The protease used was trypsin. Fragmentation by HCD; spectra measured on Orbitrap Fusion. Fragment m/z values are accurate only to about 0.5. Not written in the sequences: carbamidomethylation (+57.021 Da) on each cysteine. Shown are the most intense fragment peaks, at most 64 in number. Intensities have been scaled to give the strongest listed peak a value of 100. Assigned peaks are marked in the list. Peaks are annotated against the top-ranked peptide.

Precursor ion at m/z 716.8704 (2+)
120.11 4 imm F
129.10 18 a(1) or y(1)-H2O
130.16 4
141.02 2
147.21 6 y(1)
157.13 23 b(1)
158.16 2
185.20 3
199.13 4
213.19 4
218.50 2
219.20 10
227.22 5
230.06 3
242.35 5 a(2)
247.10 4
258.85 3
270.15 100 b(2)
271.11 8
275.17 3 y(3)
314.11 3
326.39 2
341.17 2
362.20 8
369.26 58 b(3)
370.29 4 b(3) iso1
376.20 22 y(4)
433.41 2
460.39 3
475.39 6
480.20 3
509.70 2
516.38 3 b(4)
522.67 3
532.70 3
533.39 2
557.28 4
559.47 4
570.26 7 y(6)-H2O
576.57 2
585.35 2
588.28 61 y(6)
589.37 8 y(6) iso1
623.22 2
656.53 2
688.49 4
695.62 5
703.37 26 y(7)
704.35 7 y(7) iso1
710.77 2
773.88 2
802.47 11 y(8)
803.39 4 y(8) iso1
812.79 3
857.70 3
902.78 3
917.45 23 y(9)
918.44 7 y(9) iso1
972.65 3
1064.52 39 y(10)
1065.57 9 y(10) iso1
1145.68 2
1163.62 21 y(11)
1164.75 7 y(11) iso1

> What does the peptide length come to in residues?
Its length is 13 residues.

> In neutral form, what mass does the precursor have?
1431.726 Da = 2 × (m/z − 1.00728).

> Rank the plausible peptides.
{"[Carbamyl]-LIVFDVDPDTGAK": "strong, 85%"}